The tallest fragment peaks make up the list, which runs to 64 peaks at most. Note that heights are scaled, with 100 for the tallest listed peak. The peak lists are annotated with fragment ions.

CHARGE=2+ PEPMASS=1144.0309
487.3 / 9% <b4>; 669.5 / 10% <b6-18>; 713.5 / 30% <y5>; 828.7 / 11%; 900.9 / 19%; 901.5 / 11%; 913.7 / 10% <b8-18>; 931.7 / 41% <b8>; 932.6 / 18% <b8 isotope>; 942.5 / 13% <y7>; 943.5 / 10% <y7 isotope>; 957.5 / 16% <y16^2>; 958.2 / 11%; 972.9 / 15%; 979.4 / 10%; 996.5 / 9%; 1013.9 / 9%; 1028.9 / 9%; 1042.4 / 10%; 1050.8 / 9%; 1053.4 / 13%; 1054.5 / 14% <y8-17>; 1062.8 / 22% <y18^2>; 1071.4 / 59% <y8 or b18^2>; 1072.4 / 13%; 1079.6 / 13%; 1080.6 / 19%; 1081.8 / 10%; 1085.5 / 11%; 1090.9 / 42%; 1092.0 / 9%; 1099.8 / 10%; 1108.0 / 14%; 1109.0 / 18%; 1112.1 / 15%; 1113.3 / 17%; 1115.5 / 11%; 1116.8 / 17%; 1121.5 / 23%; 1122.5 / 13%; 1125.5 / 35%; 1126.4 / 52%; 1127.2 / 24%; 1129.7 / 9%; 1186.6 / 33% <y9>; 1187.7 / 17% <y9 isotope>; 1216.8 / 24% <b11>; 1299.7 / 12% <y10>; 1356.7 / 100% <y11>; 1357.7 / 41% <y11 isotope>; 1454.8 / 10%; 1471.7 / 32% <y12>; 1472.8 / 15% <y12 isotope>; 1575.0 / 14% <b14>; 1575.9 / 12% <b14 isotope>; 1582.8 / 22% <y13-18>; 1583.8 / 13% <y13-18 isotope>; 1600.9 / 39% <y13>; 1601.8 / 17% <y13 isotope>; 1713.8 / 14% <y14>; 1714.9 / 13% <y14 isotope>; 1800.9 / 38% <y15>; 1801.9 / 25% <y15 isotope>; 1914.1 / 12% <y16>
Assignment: YPIISIEDGLDENDWEGH[+57.0215]K
ID confidence: tentative
Lower-ranked matches: YPIISIEDGLDENDWE[+57.0215]GHK (doubtful)

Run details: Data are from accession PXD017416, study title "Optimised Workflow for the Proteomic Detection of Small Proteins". Taxonomy: Bacillus subtilis subsp. subtilis str. 168. Digested with trypsin. Fragment ions were generated by CID. Fragment tolerance: 0.5 m/z.